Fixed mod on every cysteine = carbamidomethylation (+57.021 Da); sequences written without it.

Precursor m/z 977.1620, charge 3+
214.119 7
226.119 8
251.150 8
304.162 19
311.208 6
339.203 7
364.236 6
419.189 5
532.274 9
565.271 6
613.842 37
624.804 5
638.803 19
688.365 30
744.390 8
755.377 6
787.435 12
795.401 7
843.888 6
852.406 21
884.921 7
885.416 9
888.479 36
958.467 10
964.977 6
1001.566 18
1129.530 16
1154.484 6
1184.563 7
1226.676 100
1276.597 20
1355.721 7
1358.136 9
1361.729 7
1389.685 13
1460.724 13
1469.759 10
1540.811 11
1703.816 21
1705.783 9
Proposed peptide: LHIQSTDYGNFLANEPGAITVGVIDER (firm, 99%)
Monoisotopic mass: 2928.4618 Da; Intensity explained: 84%; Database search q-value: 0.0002; Source protein: V-type proton ATPase subunit (WBGene00101590, A0A2A6BL37); Protein's organism: Pristionchus pacificus; Stretches of unproven order: L1-H2, Q4-D7, G9-N10, P16-A18, G22-V23, E26-R27
Ion assignments: internal-PGA 226.119, b2 251.150, y2 304.162, internal-PGAI 339.203, b3 364.236, y3 419.189, y4 532.274, b10 2+ 565.271, y12 2+ 613.842, b11 2+ 638.803, y6 688.365, y7 787.435, b7 795.401, b15-NH3 2+ 843.888, b15 2+ 852.406, y8 888.479, b8 958.467, y9 1001.566, b10 1129.530, y12 1226.676, b11 1276.597, y13 1355.721, b12 1389.685, b13 1460.724, y14 1469.759, y15 1540.811, b15 1703.816

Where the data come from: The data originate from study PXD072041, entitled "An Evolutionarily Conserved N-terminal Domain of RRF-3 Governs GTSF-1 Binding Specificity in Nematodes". Species in the dataset: Caenorhabditis briggsae and Pristionchus pacificus. The sample: material: whole animals (gravid adults); genotype: wild type; treatment: IgG control (rabbit IgG); time: adult; extract: immunoprecipitation. The proteins were cleaved with trypsin. Spectra from Q Exactive Plus, fragmentation method HCD.